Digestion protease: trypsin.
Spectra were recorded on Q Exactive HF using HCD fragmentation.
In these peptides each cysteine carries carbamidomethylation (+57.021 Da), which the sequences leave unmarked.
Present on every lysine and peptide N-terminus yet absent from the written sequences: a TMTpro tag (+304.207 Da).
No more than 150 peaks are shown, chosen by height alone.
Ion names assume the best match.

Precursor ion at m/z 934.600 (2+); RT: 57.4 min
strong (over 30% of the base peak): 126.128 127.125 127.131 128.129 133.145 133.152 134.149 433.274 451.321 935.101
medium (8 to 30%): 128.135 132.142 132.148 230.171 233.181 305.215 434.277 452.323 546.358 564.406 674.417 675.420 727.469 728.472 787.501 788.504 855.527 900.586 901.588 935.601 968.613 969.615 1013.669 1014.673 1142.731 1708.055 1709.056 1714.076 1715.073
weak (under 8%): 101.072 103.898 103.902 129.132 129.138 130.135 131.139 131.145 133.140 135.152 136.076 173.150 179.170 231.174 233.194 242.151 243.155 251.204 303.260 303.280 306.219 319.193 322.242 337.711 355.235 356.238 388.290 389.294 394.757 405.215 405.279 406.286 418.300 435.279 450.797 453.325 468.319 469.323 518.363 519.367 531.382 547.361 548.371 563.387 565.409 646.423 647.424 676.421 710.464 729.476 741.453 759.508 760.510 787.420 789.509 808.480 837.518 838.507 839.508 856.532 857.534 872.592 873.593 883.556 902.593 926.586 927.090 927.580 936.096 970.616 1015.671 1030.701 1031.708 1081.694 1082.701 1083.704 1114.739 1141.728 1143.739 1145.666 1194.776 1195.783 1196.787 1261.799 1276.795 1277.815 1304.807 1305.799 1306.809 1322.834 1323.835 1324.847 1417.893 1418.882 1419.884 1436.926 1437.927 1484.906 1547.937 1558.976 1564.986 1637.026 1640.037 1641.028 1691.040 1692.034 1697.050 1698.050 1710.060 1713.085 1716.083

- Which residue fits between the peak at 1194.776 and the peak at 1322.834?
  Gap of 128.058 observed, consistent with residue mass 128.059 for glutamine (Q).

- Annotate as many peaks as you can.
  451.32 y1 | 564.41 y2 | 727.47 y3 | 855.53 y4 | 968.61 y5 | 1081.69 y6 | 1194.78 y7 | 1322.83 y8 | 433.27 b1 | 546.36 b2 | 674.42 b3 | 787.50 b4 | 900.59 b5 | 1013.67 b6 | 1141.73 b7 | 837.52 y4-H2O | 838.51 y4-NH3 | 883.56 b5-NH3 | 405.28 a1 | 518.36 a2 | 646.42 a3 | 759.51 a4 | 872.59 a5 | 242.15 int(IQ) | 355.24 int(IQL) | 405.22 int(LQY) | 468.32 int(IQLL) | 101.07 imm. Q | 136.08 imm. Y | 305.22 cleaved tag | 126.13 tag reporter | 127.13 tag reporter | 127.13 tag reporter | 128.13 tag reporter | 128.14 tag reporter | 129.13 tag reporter | 129.14 tag reporter | 130.14 tag reporter | 131.14 tag reporter | 131.15 tag reporter | 132.14 tag reporter | 132.15 tag reporter | 133.14 tag reporter | 133.15 tag reporter | 133.15 tag reporter | 134.15 tag reporter | 135.15 tag reporter | 243.16 int(IQ) 13C | 306.22 cleaved tag 13C | 356.24 int(IQL) 13C | 406.29 a1 13C | 434.28 b1 13C | 435.28 b1 13C2 | 452.32 y1 13C | 453.33 y1 13C2 | 469.32 int(IQLL) 13C | 519.37 a2 13C | 547.36 b2 13C | 565.41 y2 13C | 647.42 a3 13C | 675.42 b3 13C | 676.42 b3 13C2 | 728.47 y3 13C | 729.48 y3 13C2 | 760.51 a4 13C | 788.50 b4 13C | 789.51 b4 13C2 | 839.51 y4-NH3 13C | 856.53 y4 13C | 857.53 y4 13C2 | 901.59 b5 13C | 902.59 b5 13C2 | 969.62 y5 13C | 970.62 y5 13C2

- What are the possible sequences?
  - QIQLLLQYLK (firm)

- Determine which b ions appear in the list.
  b1, b2, b3, b4, b5, b6 and b7.

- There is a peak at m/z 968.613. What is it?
  The annotation at m/z 968.613 is y5, which stands for the last 5 residues (LQYLK), charge 1+.

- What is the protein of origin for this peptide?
  Integrator complex subunit 7 (INTS7, Q9NVH2), residues 252 to 261.

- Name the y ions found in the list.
  y1, y2, y3, y4, y5, y6, y7 and y8.